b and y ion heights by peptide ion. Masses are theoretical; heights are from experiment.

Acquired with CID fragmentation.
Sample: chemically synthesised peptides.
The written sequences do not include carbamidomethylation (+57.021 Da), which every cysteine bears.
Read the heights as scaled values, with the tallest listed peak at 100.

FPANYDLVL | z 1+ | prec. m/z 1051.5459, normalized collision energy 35
[316.166,1] = b3
[430.208,4] = b4
[459.281,1] = y4
[593.272,16] = b5
[622.345,1] = y5
[708.299,29] = b6
[736.388,1] = y6
[807.425,5] = y7
[821.383,30] = b7
[904.477,4] = y8
[920.451,100] = b8

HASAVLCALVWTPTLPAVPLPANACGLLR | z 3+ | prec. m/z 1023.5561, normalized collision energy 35
[288.203,1] = y2
[296.135,1] = b3
[345.192,2] = y6++
[367.172,1] = b4
[370.181,1] = b7++
[401.287,1] = y3
[402.213,1] = y7++
[405.700,2] = b8++
[458.309,4] = y4
[462.242,1] = b9++
[466.241,2] = b5
[486.258,7] = y9++
[579.325,6] = b6
[591.327,15] = y11++
[604.816,4] = b11++
[618.339,4] = y5
[655.340,5] = b12++
[676.379,2] = y13++
[689.376,5] = y6
[703.866,2] = b13++
[724.906,18] = y14++
[739.356,6] = b7
[754.390,6] = b14++
[781.448,16] = y15++
[803.419,14] = y7
[810.393,12] = b8
[810.932,12] = b15++
[859.458,7] = b16++
[874.456,6] = y8
[880.498,23] = y17++
[894.977,10] = b17++
[923.477,16] = b9
[931.022,24] = y18++
[944.511,65] = b18++
[971.509,24] = y9
[993.037,17] = b19++
[1049.579,7] = b20++
[1073.596,8] = y20++
[1084.593,13] = y10
[1133.625,3] = b22++
[1165.656,6] = y22++
[1181.646,100] = y11
[1190.646,7] = b23++
[1208.625,19] = b11
[1245.672,3] = y23++
[1280.714,7] = y12
[1309.672,22] = b12
[1334.691,5] = b26++
[1351.748,6] = y25++
[1351.751,6] = y13
[1406.725,4] = b13
[1430.782,3] = y27++
[1447.775,6] = b28++
[1448.804,41] = y14
[1507.773,2] = b14
[1561.888,2] = y15
[1620.857,13] = b15
[1662.936,1] = y16
[1717.909,1] = b16
[1759.989,4] = y17
[1788.947,1] = b17
[1861.036,1] = y18
[1888.015,3] = b18

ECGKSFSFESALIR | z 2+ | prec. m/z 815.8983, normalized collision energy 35
[288.203,4] = y2
[290.081,3] = b2
[347.102,2] = b3
[401.287,9] = y3
[418.237,1] = y7++
[472.203,9] = b8++
[472.324,9] = y4
[475.197,3] = b4
[535.287,1] = y9++
[536.724,1] = b9++
[559.356,27] = y5
[562.229,5] = b5
[580.240,2] = b10++
[642.851,10] = y11++
[671.362,33] = y12++
[672.300,9] = b12++
[688.399,25] = y6
[709.297,10] = b6
[728.842,2] = b13++
[751.377,45] = y13++
[796.329,5] = b7
[835.467,24] = y7
[922.499,55] = y8
[943.398,4] = b8
[1069.568,49] = y9
[1072.440,6] = b9
[1156.600,100] = y10
[1159.472,3] = b10
[1230.510,2] = b11
[1284.695,3] = y11
[1341.716,11] = y12
[1343.594,6] = b12
[1456.678,6] = b13
[1501.747,1] = y13

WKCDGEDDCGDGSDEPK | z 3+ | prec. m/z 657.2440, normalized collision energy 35
[187.108,1] = y3++
[238.110,1] = b3++
[244.166,26] = y2
[288.137,1] = y5++
[315.182,7] = b2
[324.134,1] = b5++
[373.208,6] = y3
[374.161,3] = y7++
[388.655,3] = b6++
[402.672,1] = y8++
[446.169,7] = b7++
[475.212,6] = b3
[482.687,37] = y9++
[488.235,11] = y4
[503.682,30] = b8++
[540.201,14] = y10++
[575.267,24] = y5
[583.698,31] = b9++
[590.239,19] = b4
[597.714,19] = y11++
[612.208,11] = b10++
[632.289,68] = y6
[662.236,1] = y12++
[669.722,11] = b11++
[690.746,13] = y13++
[698.232,5] = b12++
[741.748,3] = b13++
[747.316,35] = y7
[748.260,15] = y14++
[776.303,16] = b6
[799.262,20] = b14++
[804.337,100] = y8
[828.275,32] = y15++
[863.783,23] = b15++
[891.330,16] = b7
[892.323,25] = y16++
[912.310,3] = b16++
[964.368,25] = y9
[1006.357,20] = b8
[1079.395,14] = y10
[1166.388,2] = b9
[1194.422,3] = y11
[1223.409,1] = b10
[1323.464,1] = y12
[1338.436,1] = b11
[1380.486,1] = y13
[1395.458,1] = b12
[1482.490,1] = b13

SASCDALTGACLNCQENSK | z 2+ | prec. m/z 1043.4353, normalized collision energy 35
[348.188,5] = y3
[406.139,2] = b4
[477.230,5] = y4
[521.166,5] = b5
[576.742,1] = y9++
[592.203,5] = b6
[605.289,9] = y5
[612.261,3] = y10++
[691.295,1] = y12++
[705.287,15] = b7
[765.320,27] = y6
[783.356,3] = y14++
[806.335,18] = b8
[863.356,5] = b9
[879.362,47] = y7
[920.885,6] = y16++
[934.393,20] = b10
[964.401,27] = y17++
[992.447,25] = y8
[1094.424,6] = b11
[1152.477,90] = y9
[1207.508,10] = b12
[1223.514,22] = y10
[1280.536,99] = y11
[1321.551,12] = b13
[1381.583,100] = y12
[1481.582,4] = b14
[1494.667,23] = y13
[1565.705,12] = y14
[1609.640,3] = b15
[1680.732,5] = y15
[1738.683,8] = b16
[1840.762,1] = y16
[1852.726,4] = b17
[1939.758,1] = b18

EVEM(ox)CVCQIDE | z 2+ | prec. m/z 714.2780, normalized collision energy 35
[229.118,2] = b2
[263.087,39] = y2
[358.161,8] = b3
[376.171,10] = y3
[504.230,14] = y4
[505.196,8] = b4
[664.261,94] = y5
[665.227,33] = b5
[763.329,7] = y6
[764.295,100] = b6
[923.360,9] = y7
[924.326,26] = b7
[1052.385,31] = b8
[1070.395,13] = y8
[1165.469,92] = b9
[1199.438,1] = y9
[1280.496,12] = b10